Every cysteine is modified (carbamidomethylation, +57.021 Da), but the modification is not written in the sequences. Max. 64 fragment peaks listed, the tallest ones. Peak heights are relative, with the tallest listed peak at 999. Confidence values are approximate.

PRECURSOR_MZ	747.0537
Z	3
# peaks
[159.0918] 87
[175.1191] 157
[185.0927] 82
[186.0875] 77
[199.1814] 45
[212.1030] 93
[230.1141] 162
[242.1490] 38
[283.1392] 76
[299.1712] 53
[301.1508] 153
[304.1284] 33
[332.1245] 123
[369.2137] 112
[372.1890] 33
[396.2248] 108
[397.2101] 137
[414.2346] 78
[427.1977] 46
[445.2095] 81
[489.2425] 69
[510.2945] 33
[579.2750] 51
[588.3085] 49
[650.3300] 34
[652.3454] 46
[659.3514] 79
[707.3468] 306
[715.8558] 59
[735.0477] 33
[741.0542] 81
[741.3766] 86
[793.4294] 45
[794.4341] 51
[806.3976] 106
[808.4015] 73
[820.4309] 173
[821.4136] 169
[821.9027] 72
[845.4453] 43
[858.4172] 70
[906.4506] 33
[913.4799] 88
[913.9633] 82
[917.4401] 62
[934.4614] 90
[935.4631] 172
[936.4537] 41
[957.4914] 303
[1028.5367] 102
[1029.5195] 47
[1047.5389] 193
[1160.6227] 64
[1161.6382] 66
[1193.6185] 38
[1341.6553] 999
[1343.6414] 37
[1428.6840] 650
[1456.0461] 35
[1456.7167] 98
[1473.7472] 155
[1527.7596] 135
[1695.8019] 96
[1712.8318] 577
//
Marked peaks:
175.1191,y1
185.0927,internal SP
186.0875,internal AN
212.1030,b2-18
230.1141,b2
283.1392,b3-18
299.1712,internal IAN
301.1508,b3
372.1890,internal ANVS
396.2248,b4-18
397.2101,b4-17
414.2346,b4
510.2945,b5-17
650.3300,y5
707.3468,y6
741.0542,parent-18^3+
741.3766,parent-17^3+
794.4341,b8-17
820.4309,y7
957.4914,y8
1028.5367,y9
1047.5389,y20-17^2+
1193.6185,b12-18
1341.6553,y12
1428.6840,y13
1527.7596,y14
1695.8019,y16-17
1712.8318,y16
Rank 1: QTALIANVSPSEAHLGQAFER [0.99]
Modified residues: none
Chemical formula: C97H155N29O32
Explained intensity: 66%
Bonds covered: 13 of 20
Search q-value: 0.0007

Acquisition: The biological source of the sample is Pseudomonas aeruginosa BWHPSA046. Sample conditions: strain: PAO1; material: total cell lysate; extract: streptavidin enrichment of desthiobiotin-clicked proteins. The digestion used trypsin. The instrument was Q Exactive Plus. The peak lists were processed by MaxQuant, which moves fragments of known charge to their 1+ m/z.